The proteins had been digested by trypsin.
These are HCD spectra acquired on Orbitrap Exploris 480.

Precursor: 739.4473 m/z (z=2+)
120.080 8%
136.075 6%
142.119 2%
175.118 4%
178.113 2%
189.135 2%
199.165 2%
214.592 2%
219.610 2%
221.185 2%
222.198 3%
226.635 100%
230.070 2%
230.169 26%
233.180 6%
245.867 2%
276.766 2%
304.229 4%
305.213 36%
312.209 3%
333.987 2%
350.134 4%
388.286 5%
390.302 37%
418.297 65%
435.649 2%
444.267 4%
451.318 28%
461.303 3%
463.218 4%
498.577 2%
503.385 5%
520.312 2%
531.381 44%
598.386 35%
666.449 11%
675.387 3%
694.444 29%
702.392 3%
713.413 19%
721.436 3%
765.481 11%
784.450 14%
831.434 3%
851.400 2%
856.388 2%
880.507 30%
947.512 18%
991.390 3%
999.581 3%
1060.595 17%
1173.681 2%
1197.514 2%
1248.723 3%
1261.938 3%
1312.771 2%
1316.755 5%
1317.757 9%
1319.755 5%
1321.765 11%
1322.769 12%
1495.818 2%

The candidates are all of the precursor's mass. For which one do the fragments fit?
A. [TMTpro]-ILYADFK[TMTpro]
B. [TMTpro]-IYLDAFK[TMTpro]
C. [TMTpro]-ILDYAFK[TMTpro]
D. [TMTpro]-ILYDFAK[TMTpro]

Pick A, [TMTpro]-ILYADFK[TMTpro]. Matched b and y ions by option: 11 for A, 7 for B, 7 for C and 7 for D.

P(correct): 0.99
Peaks accounted for:
  120.08 immonium F
  136.08 immonium Y
  305.21 tag ion
  350.13 YAD internal
  390.30 a1
  418.30 b1
  451.32 y1
  463.22 LYAD internal
  503.39 a2
  531.38 b2
  598.39 y2
  666.45 a3
  694.44 b3
  713.41 y3
  765.48 b4
  784.45 y4
  880.51 b5
  947.51 y5
  1060.60 y6